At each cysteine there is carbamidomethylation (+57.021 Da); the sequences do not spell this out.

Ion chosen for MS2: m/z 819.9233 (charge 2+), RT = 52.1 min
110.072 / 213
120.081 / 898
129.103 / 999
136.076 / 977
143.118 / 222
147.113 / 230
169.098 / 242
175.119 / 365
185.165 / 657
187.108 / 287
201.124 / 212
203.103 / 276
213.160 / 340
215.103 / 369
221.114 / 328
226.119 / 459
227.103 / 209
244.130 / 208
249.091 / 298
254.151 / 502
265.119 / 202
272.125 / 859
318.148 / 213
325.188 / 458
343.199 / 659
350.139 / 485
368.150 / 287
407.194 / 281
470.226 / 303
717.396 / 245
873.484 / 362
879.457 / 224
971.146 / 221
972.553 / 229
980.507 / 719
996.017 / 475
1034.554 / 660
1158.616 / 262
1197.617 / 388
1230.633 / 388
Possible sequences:
1. VLNDKFGVVEGLM(ox)TT | secure
Modifications: oxidation on M13; Chemical formula: C72H119N17O24S; Error: -0.9 ppm; Explained intensity: 31%; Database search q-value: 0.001; Specificity: one end was not made by the enzyme
Peak annotations:
ion	m/z
Imm-F	120.081
a2	185.165
y2-H2O	203.103
b2	213.160
y2	221.114
int. GLM(ox)	318.148
y3-H2O	350.139
y3	368.150
b6	717.396
b8	873.484
b9	972.553
b11	1158.616
y11	1197.617

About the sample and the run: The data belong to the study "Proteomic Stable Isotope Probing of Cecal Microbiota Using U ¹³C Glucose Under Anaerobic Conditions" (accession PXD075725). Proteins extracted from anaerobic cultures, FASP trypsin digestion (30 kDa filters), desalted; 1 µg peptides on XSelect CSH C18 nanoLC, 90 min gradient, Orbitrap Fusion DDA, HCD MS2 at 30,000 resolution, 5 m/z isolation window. Sample details: organism: mouse cecal microbiota; treatment: 100% U-13C glucose labelling; medium: deoxygenated M9 medium with 0.3 g/L sodium thioglycolate; setting: anaerobic incubation. Proteins were digested with trypsin. Instrument and fragmentation method: Orbitrap Fusion Lumos, HCD.